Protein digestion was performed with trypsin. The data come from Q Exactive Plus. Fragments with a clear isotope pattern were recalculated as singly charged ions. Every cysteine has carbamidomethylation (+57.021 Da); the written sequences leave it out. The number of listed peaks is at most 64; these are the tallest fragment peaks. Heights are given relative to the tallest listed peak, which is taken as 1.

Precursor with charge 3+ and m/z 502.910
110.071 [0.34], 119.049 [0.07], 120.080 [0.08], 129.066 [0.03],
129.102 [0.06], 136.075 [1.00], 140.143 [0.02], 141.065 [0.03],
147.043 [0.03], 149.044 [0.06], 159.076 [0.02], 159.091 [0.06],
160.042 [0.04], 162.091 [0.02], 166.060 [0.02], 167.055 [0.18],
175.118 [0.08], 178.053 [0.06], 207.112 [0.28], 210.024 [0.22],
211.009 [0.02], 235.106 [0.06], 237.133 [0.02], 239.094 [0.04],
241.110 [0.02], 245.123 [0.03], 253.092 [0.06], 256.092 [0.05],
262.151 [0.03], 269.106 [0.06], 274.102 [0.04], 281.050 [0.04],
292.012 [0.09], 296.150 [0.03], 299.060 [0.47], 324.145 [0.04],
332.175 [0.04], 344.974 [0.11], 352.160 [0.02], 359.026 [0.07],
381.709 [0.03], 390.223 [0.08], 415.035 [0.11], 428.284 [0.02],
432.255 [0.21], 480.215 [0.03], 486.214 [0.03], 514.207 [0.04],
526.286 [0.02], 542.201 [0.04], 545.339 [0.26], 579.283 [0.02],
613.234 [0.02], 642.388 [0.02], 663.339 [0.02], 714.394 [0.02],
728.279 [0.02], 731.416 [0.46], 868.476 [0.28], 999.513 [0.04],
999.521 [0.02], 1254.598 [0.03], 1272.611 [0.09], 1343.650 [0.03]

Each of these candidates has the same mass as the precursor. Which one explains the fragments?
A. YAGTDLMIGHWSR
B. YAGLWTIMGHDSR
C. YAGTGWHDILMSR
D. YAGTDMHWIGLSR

D
Count of matched b and y ions: 6 for A, 5 for B, 5 for C and 10 for D.

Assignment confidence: 99%
Assigned peaks:
- 136.075: imm(Y)
- 731.416: y6+
- 110.071: imm(H)
- 207.112: a2+
- 868.476: y7+
- 545.339: y5+
- 432.255: y4+
- 1272.611: y11+
- 175.118: y1+
- 235.106: b2+
- 159.091: imm(W)
- 269.106: MH internal
- 256.092: GTD-H2O internal
- 274.102: GTD internal
- 324.145: HW internal
- 1343.650: y12+
- 245.123: y2-NH3+
- 1254.598: y11-H2O+
- 262.151: y2+
- 129.066: AG internal
- 141.065: GT-H2O internal
- 296.150: HW-CO internal
- 999.521: y8+
- 159.076: GT internal
- 241.110: MH-CO internal
- 714.394: y6-NH3+